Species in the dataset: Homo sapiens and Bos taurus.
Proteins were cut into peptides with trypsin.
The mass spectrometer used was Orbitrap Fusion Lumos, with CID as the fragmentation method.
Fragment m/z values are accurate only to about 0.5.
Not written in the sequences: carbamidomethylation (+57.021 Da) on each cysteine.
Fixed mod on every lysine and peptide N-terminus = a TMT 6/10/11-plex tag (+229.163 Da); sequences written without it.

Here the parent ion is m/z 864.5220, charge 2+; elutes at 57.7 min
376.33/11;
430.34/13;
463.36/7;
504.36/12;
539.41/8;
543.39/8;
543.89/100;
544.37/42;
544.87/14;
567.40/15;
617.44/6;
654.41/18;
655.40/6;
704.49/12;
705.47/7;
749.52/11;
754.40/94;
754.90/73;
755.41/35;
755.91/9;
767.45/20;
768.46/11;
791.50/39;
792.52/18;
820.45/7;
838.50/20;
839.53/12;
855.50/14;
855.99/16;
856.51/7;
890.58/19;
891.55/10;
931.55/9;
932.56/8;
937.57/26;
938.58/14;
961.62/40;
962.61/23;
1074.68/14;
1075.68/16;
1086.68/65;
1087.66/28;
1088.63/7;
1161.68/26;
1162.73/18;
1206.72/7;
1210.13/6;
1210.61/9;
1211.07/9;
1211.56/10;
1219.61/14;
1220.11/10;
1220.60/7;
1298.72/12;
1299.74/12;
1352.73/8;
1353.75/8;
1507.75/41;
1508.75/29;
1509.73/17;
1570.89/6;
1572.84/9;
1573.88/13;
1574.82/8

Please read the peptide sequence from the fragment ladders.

Taking the precursor at m/z 864.5220 with its charge of 2+, we get a neutral mass of 1727.029 Da.

y series, reading in from the C-terminus, initial value water plus a proton (19.018):
y1 376.33: +357.31 = K(+229.16)
y2 504.36: +128.03 = Q
y3 617.44: +113.08 = L/I
y4 704.49: +87.05 = S
y5 791.50: +87.01 = S
y6 890.58: +99.08 = V
y7 961.62: +71.04 = A
y8 1074.68: +113.06 = L/I
y9 1161.68: +87.00 = S
y10 1298.72: +137.04 = H
Last y -> MH+ (whole peptide): 429.32 = tentatively A + E, or L/I + S, or T + V, after taking off the terminal +229.16, order unknown

The b ions, taken from the N-terminus, build up from a proton (1.007):
b2 430.34: +429.33 = tentatively A + E, or L/I + S, or T + V, after taking off the terminal +229.16, order unknown
b3 567.40: +137.06 = H
b4 654.41: +87.01 = S
b5 767.45: +113.04 = L/I
b6 838.50: +71.05 = A
b7 937.57: +99.07 = V
b 1352.73: +415.16 = unidentified residues
Last b -> MH+ - H2O (whole peptide): 357.30 = K(+229.16)

Together the steps give [gap 429.33]HSLAVSSLQK, with each open stretch written as its mass. Any L could be I.

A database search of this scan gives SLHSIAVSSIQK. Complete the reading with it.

- [TMT6plex]-SL: calculated 429.279, observed 429.33
Peptide mass: 1727.035 Da (calculated).

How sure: almost certain
Fragment annotation:
- y(1), 376.33
- b(2), 430.34
- y(2), 504.36
- a(3), 539.41
- b(3), 567.40
- y(3), 617.44
- b(4), 654.41
- b(4) isotope, 655.40
- y(4), 704.49
- y(4) isotope, 705.47
- b(5)-H2O, 749.52
- b(5), 767.45
- b(5) isotope, 768.46
- y(5), 791.50
- y(5) isotope, 792.52
- b(6)-H2O, 820.45
- b(6), 838.50
- b(6) isotope, 839.53
- precursor-H2O++, 855.50
- y(6), 890.58
- y(6) isotope, 891.55
- b(7), 937.57
- b(7) isotope, 938.58
- y(7), 961.62
- y(7) isotope, 962.61
- y(8), 1074.68
- y(9), 1161.68
- y(9) isotope, 1162.73
- b(10)-H2O, 1206.72
- y(10), 1298.72
- y(10) isotope, 1299.74
- b(11), 1352.73
- b(11) isotope, 1353.75